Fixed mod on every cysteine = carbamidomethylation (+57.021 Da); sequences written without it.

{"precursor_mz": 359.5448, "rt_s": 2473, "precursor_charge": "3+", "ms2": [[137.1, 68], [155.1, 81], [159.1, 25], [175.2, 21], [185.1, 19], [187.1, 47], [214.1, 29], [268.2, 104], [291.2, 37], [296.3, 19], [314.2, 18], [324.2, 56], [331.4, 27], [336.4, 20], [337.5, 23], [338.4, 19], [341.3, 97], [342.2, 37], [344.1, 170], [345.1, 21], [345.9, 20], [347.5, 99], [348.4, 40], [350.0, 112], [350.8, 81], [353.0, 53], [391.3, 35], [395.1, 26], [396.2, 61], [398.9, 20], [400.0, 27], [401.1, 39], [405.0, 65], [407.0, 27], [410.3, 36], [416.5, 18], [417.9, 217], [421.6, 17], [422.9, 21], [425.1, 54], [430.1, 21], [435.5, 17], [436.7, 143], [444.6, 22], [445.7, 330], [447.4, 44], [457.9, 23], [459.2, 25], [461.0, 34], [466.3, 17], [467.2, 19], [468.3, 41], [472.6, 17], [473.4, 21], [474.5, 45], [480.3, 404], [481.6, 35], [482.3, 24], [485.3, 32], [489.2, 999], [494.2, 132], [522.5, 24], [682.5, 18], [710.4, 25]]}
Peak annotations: {"y1 +K(+8)": 155.1, "y2 +L": 268.2, "y4 +AE": 468.3, "y5(2+) +L": 291.2, "y7(2+) +HT": 410.3, "y8(2+) +A": 445.7, "y9(2+) +S": 489.2, "b2 +VS": 187.1, "b4 +AH": 395.1, "y8-H2O(2+)": 436.7, "y9-H2O(2+)": 480.3, "a2": 159.1}
Rank 1: VSAHTLAELK(+8)
ID confidence: 99%
Modifications: a heavy SILAC label on K10; Explained intensity: 50%; Backbone bonds with an ion: 8 of 9; Source protein: Uncharacterized protein (NWMN_0984, A0A0H3KFR4); Residues: 107-116; Precursor neutral mass: 1075.613 Da; Order not fixed by the main ion series: A7-E8

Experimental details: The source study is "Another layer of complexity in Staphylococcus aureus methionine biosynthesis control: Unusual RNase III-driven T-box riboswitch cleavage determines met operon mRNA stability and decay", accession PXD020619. The sample was prepared from Staphylococcus aureus subsp. aureus str. Newman. Proteolysis: trypsin. Precursor fragmentation: CID. Low-resolution MS/MS; allow 0.5 m/z on fragment masses.